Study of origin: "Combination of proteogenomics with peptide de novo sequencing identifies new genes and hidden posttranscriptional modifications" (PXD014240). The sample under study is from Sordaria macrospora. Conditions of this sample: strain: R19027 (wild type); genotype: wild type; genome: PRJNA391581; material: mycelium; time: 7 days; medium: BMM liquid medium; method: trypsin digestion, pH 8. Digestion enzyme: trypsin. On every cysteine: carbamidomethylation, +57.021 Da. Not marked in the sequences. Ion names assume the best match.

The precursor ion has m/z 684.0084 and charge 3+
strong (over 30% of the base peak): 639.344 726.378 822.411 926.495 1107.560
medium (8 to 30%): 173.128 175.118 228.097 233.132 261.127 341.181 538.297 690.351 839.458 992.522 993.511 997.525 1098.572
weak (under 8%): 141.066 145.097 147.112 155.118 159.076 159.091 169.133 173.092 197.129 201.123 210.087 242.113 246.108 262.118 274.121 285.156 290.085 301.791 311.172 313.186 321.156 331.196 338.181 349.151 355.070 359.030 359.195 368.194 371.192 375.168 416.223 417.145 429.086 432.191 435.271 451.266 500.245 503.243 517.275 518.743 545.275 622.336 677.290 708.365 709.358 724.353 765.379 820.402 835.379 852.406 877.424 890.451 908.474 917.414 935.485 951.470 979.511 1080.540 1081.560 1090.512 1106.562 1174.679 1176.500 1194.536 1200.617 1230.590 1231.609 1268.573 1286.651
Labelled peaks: 175.118 [y1], 338.181 [y2], 451.266 [y3], 538.297 [y4], 639.344 [y5], 726.378 [y6], 839.458 [y7], 926.495 [y8], 997.525 [y9], 1098.572 [y10], 1286.651 [y12], 159.076 [b2], 246.108 [b3], 359.195 [b4], 503.243 [b6], 321.156 [y2-NH3], 311.172 [y5-H2O++], 708.365 [y6-H2O], 709.358 [y6-NH3], 908.474 [y8-H2O], 979.511 [y9-H2O], 1081.560 [y10-NH3], 765.379 [y14-H2O++], 141.066 [b2-H2O], 228.097 [b3-H2O], 341.181 [b4-H2O], 1194.536 [b13-NH3], 331.196 [a4], 145.097 [int(TA-CO)], 173.092 [int(TA)], 173.128 [int(SL-CO)], 201.123 [int(SL)], 262.118 [int(FN)], 349.151 [int(SFN)]
What it could be:
1) ASSLGSFNSTTASLSTSIYR | near certain
Molecular formula: C87H140N24O33
Monoisotopic mass: 2049.0015 Da
Precursor error: +0.9 ppm
Share of listed intensity explained: 58%
Residues the ladder does not order: A1-S2, G5-S6, F7-N8, S9-T10